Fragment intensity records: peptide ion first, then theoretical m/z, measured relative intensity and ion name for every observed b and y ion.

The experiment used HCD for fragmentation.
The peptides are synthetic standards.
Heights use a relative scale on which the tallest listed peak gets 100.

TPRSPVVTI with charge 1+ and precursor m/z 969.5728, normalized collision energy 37
1) 355.209: 100 b3
2) 442.241: 70 b4
3) 528.339: 62 y5
4) 771.472: 57 y7
5) 868.525: 86 y8

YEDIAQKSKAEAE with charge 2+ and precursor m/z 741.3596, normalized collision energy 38
1) 148.060: 18 y1
2) 219.098: 19 y2
3) 293.113: 48 b2
4) 348.140: 1 y3
5) 381.703: 1 y7 2+
6) 408.140: 100 b3
7) 419.177: 2 y4
8) 445.733: 1 y8 2+
9) 481.251: 3 y9 2+
10) 521.224: 3 b4
11) 532.275: 1 b9 2+
12) 537.793: 2 y10 2+
13) 547.272: 9 y5
14) 567.793: 1 b10 2+
15) 592.261: 2 b5
16) 595.307: 2 y11 2+
17) 632.314: 1 b11 2+
18) 634.304: 12 y6
19) 659.828: 1 y12 2+
20) 667.833: 1 b12 2+
21) 720.320: 1 b6
22) 762.399: 11 y7
23) 848.415: 1 b7
24) 890.458: 3 y8
25) 935.447: 2 b8
26) 961.495: 11 y9
27) 1063.542: 1 b9
28) 1074.579: 1 y10
29) 1134.579: 1 b10
30) 1189.606: 3 y11
31) 1263.622: 1 b11
32) 1318.649: 1 y12

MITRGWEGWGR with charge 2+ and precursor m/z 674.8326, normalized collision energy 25
1) 175.119: 41 y1
2) 232.140: 9 y2
3) 245.132: 26 b2
4) 475.241: 98 y4
5) 502.246: 11 y8 2+
6) 502.281: 27 b4
7) 552.770: 8 y9 2+
8) 604.284: 9 y5
9) 790.363: 8 y6
10) 847.385: 47 y7
11) 874.424: 100 b7
12) 931.445: 13 b8
13) 1117.525: 21 b9
14) 1174.546: 37 b10

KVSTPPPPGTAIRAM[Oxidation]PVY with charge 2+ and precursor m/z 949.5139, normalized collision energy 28
1) 228.171: 2 b2
2) 315.203: 2 b3
3) 378.202: 3 y3
4) 416.250: 15 b4
5) 513.303: 4 b5
6) 596.313: 1 y11 2+
7) 610.356: 2 b6
8) 644.840: 22 y12 2+
9) 693.366: 17 y13 2+
10) 741.892: 100 y14 2+
11) 760.916: 4 b15 2+
12) 792.416: 2 y15 2+
13) 858.977: 6 b17 2+
14) 885.466: 1 y17 2+
15) 1191.619: 3 y11
16) 1288.672: 7 y12
17) 1385.725: 10 y13
18) 1482.777: 11 y14

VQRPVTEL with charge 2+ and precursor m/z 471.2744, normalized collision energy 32
1) 132.102: 86 y1
2) 228.134: 18 b2
3) 241.148: 1 b4 2+
4) 261.145: 6 y2
5) 290.682: 8 b5 2+
6) 341.206: 12 b6 2+
7) 362.192: 7 y3
8) 384.235: 57 b3
9) 405.727: 6 b7 2+
10) 481.288: 10 b4
11) 558.313: 6 y5
12) 580.357: 70 b5
13) 681.404: 74 b6
14) 714.414: 55 y6
15) 810.447: 100 b7
16) 842.473: 37 y7

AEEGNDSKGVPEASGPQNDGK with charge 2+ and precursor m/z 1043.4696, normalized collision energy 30
1) 201.087: 4 b2
2) 204.134: 13 y2
3) 319.161: 6 y3
4) 433.204: 8 y4
5) 501.194: 2 b5
6) 616.221: 10 b6
7) 658.315: 18 y6
8) 703.253: 5 b7
9) 715.337: 14 y7
10) 735.863: 6 y15 2+
11) 802.369: 14 y8
12) 831.348: 5 b8
13) 873.406: 17 y9
14) 878.908: 9 y18 2+
15) 884.393: 2 b18 2+
16) 888.369: 12 b9
17) 943.430: 12 y19 2+
18) 970.417: 4 b20 2+
19) 987.438: 67 b10
20) 1002.449: 2 y10
21) 1007.951: 2 y20 2+
22) 1099.501: 100 y11
23) 1198.570: 3 y12
24) 1213.533: 5 b12
25) 1255.591: 22 y13
26) 1284.570: 4 b13
27) 1371.602: 4 b14
28) 1383.686: 5 y14
29) 1428.624: 3 b15
30) 1470.718: 6 y15

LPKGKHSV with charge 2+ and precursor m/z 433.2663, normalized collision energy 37
1) 118.086: 13 y1
2) 205.118: 39 y2
3) 211.144: 10 b2
4) 328.198: 20 y6 2+
5) 342.177: 85 y3
6) 376.724: 87 y7 2+
7) 396.261: 5 b4
8) 470.272: 9 y4
9) 524.355: 6 b5
10) 527.294: 72 y5
11) 655.389: 100 y6
12) 752.441: 47 y7

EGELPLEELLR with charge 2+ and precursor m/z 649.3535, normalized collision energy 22
1) 175.119: 4 y1
2) 187.071: 2 b2
3) 288.203: 4 y2
4) 316.114: 32 b3
5) 401.287: 3 y3
6) 429.198: 19 b4
7) 435.258: 45 y7 2+
8) 491.800: 11 y8 2+
9) 526.251: 1 b5
10) 530.330: 6 y4
11) 556.322: 1 y9 2+
12) 584.832: 1 y10 2+
13) 639.335: 1 b6
14) 659.372: 8 y5
15) 768.377: 1 b7
16) 772.456: 4 y6
17) 869.509: 100 y7
18) 897.420: 1 b8
19) 982.593: 8 y8
20) 1010.504: 1 b9
21) 1111.636: 1 y9
22) 1123.588: 1 b10
23) 1168.657: 1 y10

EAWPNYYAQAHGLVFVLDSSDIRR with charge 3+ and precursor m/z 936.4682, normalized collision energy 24
1) 175.119: 7 y1
2) 201.087: 5 b2
3) 222.656: 4 y3 2+
4) 367.201: 16 y6 2+
5) 387.166: 26 b3
6) 444.304: 7 y3
7) 484.219: 5 b4
8) 738.912: 10 y13 2+
9) 761.325: 9 b6
10) 807.442: 13 y14 2+
11) 842.960: 13 y15 2+
12) 848.422: 4 y7
13) 906.989: 16 y16 2+
14) 942.508: 37 y17 2+
15) 1024.040: 48 y18 2+
16) 1105.571: 12 y19 2+
17) 1162.593: 15 y20 2+
18) 1211.119: 100 y21 2+